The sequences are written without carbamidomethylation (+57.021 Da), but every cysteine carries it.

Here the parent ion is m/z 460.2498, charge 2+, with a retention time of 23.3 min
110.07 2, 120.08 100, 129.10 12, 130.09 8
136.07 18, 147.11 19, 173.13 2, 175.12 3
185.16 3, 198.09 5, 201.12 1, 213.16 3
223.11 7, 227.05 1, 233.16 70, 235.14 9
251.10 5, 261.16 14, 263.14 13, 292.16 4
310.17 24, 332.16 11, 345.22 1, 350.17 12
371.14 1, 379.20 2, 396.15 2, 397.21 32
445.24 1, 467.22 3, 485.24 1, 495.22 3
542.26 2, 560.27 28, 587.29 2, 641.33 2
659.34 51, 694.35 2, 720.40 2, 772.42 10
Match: FIVYSYK
Reliability: firm
Other possibilities: none close
PTMs: none; Chemical formula: C47H66N8O11; Precursor mass error: -0.1 ppm; Share of listed intensity explained: 93%; Source protein: Glia maturation factor beta (Gmfb, Q9CQI3); Protein positions: 68-74; Organism: Mus musculus; Measured neutral mass: 918.485 Da; Residues whose order the peaks leave open: none
Explained peaks: imm F (120.08), a2 (233.16), y5 (659.34), y3 (397.21), y4 (560.27), y2 (310.17), y1 (147.11), imm Y (136.07), b2 (261.16), int(VY) (263.14), int(VYS) (350.17), y1-H2O (129.10), int(VYS-H2O) (332.16), y6 (772.42), int(VY-CO) (235.14), y1-NH3 (130.09), int(YS-CO) (223.11), int(YS) (251.10), y2-H2O (292.16), int(IV-CO) (185.16), int(IV) (213.16), y4-H2O (542.26), y3-H2O (379.20), y5-H2O (641.33)

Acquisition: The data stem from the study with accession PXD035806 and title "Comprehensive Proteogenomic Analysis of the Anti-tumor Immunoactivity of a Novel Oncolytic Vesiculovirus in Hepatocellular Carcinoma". Material from Mus musculus was analysed. Recorded for this sample: extract: FFPE tissue, SDS lysis, FASP trypsin digestion. The protease used was trypsin. The instrument used was Orbitrap Exploris 480.